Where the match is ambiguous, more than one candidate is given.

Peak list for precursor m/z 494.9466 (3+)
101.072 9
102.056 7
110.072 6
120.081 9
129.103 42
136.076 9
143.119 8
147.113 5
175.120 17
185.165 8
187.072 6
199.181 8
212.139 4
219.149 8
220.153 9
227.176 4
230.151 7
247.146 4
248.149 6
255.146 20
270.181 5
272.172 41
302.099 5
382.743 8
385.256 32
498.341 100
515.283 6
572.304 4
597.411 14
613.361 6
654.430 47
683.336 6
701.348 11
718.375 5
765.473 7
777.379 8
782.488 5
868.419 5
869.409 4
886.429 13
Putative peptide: TKGLN(deam)GEQGVIIPR
Conf.: highly likely
Alternative assignments: none
Modified residues: deamidation on N5
Molecular formula: C64H111N19O21
Error: -1.5 ppm
Backbone bonds with an ion: 10 of 13
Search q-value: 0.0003
From protein: endopeptidase La (CD630_05640, Q189A7)
Residues: 668-681
Neutral mass: 1481.818 Da
Assigned peaks: 101.072 imm. Q; 102.056 imm. E; 175.120 y1; 187.072 internal GE; 199.181 internal II-CO; 212.139 b2-H2O; 227.176 internal II; 230.151 b2; 255.146 y2-NH3; 270.181 internal GVI; 272.172 y2; 302.099 internal N(deam)GE; 385.256 y3; 498.341 y4; 515.283 b5; 572.304 b6; 597.411 y5; 654.430 y6; 683.336 b7-H2O; 701.348 b7; 782.488 y7; 868.419 b9-H2O; 869.409 b9-NH3; 886.429 b9

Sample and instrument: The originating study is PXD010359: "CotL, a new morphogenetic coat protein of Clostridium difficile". The sample was sourced from Clostridioides difficile 630. Sample details: strain: 630; material: spores; extract: total spore proteins, urea 8 M. Protease for the digest: trypsin. Instrument: Q Exactive HF (fragmentation by HCD).